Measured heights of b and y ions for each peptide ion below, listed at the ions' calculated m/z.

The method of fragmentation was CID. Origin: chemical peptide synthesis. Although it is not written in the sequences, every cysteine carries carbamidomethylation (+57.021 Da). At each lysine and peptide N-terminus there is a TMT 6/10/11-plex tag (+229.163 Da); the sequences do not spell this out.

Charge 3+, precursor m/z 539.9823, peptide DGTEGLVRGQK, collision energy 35
345.1971	23	b1
359.2321	3	y4++
376.2757	17	y1
402.2186	3	b2
408.7663	6	y5++
465.3083	5	y6++
493.8191	100	y7++
503.2663	12	b3
504.3343	14	y2
529.2956	30	b8++
557.8063	7	b9++
561.3558	50	y3
608.8642	6	y9++
621.8356	10	b10++
632.3089	51	b4
637.3749	95	y10++
689.3303	30	b5
717.4569	1	y4
802.4144	33	b6
901.4828	10	b7

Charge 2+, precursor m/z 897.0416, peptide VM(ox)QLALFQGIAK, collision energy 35
329.2386	28	b1
376.2757	62	y1
446.7763	5	y6++
447.3128	77	y2
476.2740	8	b2
560.3969	16	y3
604.3326	16	b3
617.4184	100	y4
717.4167	38	b4
745.4769	53	y5
788.4538	54	b5
892.5453	5	y6
901.5378	23	b6
1005.6295	67	y7
1048.6062	33	b7
1076.6665	79	y8
1176.6648	33	b8
1189.7506	32	y9
1233.6863	15	b9
1317.8092	21	y10
1346.7704	34	b10
1417.8075	35	b11
1464.8446	21	y11

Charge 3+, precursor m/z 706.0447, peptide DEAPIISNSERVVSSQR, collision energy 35
288.6586	1	y5++
303.1775	4	y2
338.1928	3	y6++
345.1971	23	b1
390.2096	7	y3
416.2434	43	y7++
474.2397	31	b2
477.2416	24	y4
480.7647	4	y8++
524.2807	5	y9++
545.2769	47	b3
576.3100	23	y5
581.3022	9	y10++
624.8182	11	y11++
642.3297	12	b4
675.3784	51	y6
681.3602	14	y12++
721.3779	23	b11++
737.9023	4	y13++
755.4137	64	b5
770.9120	15	b12++
786.4286	30	y14++
820.4463	41	b13++
821.9472	88	y15++
863.9623	15	b14++
868.4977	30	b6
886.4685	86	y16++
907.4783	20	b15++
955.5298	8	b7
971.5076	100	b16++
1069.5728	5	b8
1156.6047	3	b9
1161.5970	18	y10
1285.6473	12	b10

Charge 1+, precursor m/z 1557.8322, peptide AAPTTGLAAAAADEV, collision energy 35
570.3448	6	b4
671.3926	13	b5
728.4140	23	b6
841.4981	43	b7
912.5352	65	b8
983.5723	76	b9
1054.6094	78	b10
1125.6465	63	b11
1186.5950	15	y13
1196.6836	32	b12
1257.6321	6	y14
1311.7106	100	b13
1440.7532	53	b14